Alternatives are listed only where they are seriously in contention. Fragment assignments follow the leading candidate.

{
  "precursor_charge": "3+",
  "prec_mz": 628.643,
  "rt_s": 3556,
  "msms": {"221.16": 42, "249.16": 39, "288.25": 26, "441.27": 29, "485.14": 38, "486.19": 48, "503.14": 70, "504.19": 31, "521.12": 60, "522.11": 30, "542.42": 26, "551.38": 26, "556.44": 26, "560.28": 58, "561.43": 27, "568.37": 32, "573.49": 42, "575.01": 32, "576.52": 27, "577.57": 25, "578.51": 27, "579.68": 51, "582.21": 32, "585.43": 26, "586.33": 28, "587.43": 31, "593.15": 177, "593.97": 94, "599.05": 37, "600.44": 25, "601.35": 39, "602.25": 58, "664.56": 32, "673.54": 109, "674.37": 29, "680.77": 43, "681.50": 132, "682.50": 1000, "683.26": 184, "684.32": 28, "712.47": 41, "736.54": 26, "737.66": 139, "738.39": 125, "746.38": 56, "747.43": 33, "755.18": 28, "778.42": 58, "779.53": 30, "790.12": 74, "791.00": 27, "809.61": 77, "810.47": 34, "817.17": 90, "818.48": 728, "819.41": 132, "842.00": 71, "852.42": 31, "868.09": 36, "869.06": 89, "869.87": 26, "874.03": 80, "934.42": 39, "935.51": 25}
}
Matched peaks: y4 at 441.27, y7 +EHA at 778.42, y9 +GV at 934.42, y13^2 at 682.50, y14^2 +Q at 746.38, y16^2 +GS at 818.48, y17^2 +T at 869.06, b2 +FT at 249.16, y13-H2O^2 at 673.54, y14-H2O^2 at 737.66, y7 iso1 at 779.53, y9 iso1 at 935.51
Best hit: FTGSQPFGQGVEHATANK[Label:13C(6)15N(2)] 0.99
Modified residues: a heavy SILAC label on K18
Elemental formula: C76[13C]6H122N22[15N]2O27
Monoisotopic mass: 1882.9053 Da
From protein: Thrombospondin-1 (THBS1, P07996)
Protein's organism: Homo sapiens
Measured neutral mass: 1882.907 Da
Order taken from the database: G3-S4, P6-Q9, G10-V11, E12-A14, T15-K18

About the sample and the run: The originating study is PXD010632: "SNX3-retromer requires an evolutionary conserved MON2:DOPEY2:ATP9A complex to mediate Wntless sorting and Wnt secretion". Sample origin: Homo sapiens. The sample: strain: RPE-1; material: cell lysate; extract: GFP nanotrap immunoprecipitation; silac channels: GFP (light), GFP-SNX3 (medium), GFP-SNX12 (heavy). Digest: trypsin. Instrument = LTQ Orbitrap Velos; fragmentation = CID. The fragment scans are low resolution (about ±0.5 m/z).